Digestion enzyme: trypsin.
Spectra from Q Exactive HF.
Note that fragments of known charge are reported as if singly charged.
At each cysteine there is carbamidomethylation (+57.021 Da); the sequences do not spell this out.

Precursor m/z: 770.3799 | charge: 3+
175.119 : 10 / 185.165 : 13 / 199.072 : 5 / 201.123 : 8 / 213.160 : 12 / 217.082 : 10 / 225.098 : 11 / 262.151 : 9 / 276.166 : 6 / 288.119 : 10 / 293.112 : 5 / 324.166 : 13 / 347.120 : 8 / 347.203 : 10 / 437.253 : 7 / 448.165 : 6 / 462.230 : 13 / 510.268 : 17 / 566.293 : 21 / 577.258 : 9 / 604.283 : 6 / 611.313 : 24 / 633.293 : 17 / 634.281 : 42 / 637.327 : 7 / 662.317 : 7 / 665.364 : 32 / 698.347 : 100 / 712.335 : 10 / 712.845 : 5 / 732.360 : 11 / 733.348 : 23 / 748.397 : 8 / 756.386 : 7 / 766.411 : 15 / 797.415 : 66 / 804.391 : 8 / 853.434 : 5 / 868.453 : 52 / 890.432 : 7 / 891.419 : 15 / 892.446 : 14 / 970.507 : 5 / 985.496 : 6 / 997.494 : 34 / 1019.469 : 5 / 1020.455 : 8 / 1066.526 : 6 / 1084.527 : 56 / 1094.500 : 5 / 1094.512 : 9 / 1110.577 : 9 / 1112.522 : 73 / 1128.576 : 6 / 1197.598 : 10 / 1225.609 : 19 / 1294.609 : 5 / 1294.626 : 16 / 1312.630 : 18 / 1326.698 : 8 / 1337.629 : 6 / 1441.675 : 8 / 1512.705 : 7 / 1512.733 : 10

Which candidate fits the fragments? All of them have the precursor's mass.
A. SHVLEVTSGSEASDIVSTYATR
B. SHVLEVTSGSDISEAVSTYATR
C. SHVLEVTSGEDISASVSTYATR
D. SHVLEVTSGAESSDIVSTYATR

Which one? B, SHVLEVTSGSDISEAVSTYATR. The counts of b and y ions that match are 18 for A, 23 for B, 15 for C and 16 for D.

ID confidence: firm, 99%
What each peak is: 175.119 = y1 +R, 276.166 = y2 +T, 347.203 = y3 +A, 510.268 = y4 +Y, 611.313 = y5 +T, 698.347 = y6 +S, 797.415 = y7 +V, 868.453 = y8 +A, 1084.527 = y10 +SE, 1197.598 = y11 +I, 225.098 = b2 +SH, 324.166 = b3 +V, 437.253 = b4 +L, 566.293 = b5 +E, 665.364 = b6 +V, 766.411 = b7 +T, 853.434 = b8 +S, 997.494 = b10 +GS, 1112.522 = b11 +D, 1225.609 = b12 +I, 1312.630 = b13 +S, 1441.675 = b14 +E, 1512.705 = b15 +A, 1066.526 = y10-H2O, 748.397 = b7-H2O, 892.446 = b9-H2O, 1094.512 = b11-H2O, 1294.626 = b13-H2O, 712.335 = b14-H2O++, 185.165 = VL-CO internal, 199.072 = SE-H2O internal, 201.123 = VT internal, 213.160 = VL internal, 217.082 = SE internal, 288.119 = SEA internal, 347.120 = SGSD internal